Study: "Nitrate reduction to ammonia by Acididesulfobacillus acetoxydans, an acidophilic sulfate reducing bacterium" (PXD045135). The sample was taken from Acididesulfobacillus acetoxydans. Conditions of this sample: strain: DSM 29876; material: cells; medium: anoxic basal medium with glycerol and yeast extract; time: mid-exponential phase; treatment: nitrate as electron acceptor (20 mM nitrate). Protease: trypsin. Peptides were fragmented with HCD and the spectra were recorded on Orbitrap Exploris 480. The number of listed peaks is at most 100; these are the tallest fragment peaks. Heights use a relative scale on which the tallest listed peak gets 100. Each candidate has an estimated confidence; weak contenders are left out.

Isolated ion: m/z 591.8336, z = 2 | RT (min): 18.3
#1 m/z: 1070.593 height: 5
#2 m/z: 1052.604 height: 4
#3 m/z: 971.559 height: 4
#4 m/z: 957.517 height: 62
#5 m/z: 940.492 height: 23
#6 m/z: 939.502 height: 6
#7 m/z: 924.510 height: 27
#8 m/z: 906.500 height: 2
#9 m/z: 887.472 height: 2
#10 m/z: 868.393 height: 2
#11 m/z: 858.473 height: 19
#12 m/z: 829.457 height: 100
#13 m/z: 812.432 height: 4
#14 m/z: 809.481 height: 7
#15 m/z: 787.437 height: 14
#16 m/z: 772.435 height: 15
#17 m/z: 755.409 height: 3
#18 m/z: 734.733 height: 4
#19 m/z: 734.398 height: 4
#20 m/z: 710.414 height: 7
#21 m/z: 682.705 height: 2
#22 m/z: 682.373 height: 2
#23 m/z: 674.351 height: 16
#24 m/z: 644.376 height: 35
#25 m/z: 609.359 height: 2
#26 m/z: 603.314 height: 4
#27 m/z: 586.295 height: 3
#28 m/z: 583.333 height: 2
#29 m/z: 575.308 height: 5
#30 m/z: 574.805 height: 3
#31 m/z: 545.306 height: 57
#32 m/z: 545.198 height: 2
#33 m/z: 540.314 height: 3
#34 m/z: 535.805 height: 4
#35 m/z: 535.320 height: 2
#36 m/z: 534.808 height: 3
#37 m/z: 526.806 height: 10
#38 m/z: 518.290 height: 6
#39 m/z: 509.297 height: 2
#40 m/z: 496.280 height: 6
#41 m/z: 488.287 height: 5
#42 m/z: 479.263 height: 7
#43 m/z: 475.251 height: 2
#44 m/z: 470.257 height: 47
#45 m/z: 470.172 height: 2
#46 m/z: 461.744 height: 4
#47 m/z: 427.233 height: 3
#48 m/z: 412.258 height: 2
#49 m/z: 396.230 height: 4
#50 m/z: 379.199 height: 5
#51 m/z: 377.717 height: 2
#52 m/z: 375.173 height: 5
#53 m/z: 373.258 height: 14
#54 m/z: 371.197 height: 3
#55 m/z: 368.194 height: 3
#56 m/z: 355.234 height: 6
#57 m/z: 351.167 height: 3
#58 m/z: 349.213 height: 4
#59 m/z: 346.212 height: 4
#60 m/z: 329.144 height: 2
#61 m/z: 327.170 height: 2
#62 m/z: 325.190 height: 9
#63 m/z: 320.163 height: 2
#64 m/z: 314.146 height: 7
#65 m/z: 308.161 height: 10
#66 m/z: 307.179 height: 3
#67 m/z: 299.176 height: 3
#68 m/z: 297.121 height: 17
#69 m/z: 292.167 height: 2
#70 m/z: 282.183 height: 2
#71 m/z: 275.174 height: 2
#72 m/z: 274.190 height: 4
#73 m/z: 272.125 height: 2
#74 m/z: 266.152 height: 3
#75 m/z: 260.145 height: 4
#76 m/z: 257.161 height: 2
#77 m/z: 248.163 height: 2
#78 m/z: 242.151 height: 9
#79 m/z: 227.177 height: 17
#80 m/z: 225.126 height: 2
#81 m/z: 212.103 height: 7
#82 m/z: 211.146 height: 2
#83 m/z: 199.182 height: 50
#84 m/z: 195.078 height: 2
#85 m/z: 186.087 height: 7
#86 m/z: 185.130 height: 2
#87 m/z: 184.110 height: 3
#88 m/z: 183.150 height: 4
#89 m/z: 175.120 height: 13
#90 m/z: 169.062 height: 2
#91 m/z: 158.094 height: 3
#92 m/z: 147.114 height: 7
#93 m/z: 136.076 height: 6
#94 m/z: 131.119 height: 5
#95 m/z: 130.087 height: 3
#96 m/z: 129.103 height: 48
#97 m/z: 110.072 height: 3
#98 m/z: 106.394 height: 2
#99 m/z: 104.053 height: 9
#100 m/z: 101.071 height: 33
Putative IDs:
  NPLALAQEAQK: good
Mods: none; Elemental formula: C51H87N15O17; Precursor mass error: +10.3 ppm; Cleavages seen: 10 of 10; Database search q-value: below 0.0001; Protein match: nitrate reductase (quinone) (DEACI_1355, A0A8S0WF62); Protein positions: 653-663; Observed mass: 1181.653 Da
Peak labels: imm Q (101.071), y1-H2O (129.103), y1-NH3 (130.087), y1 (147.114), a2 (184.110), b2-NH3 (195.078), b2 (212.103), y2-H2O (257.161), y2 (275.174), b3-H2O (307.179), b3-NH3 (308.161), b3 (325.190), y3 (346.212), b4-NH3 (379.199), b4 (396.230), y4 (475.251), y10^2 (534.808), y5 (603.314), y6 (674.351), y7 (787.437), y8 (858.473), y9 (971.559)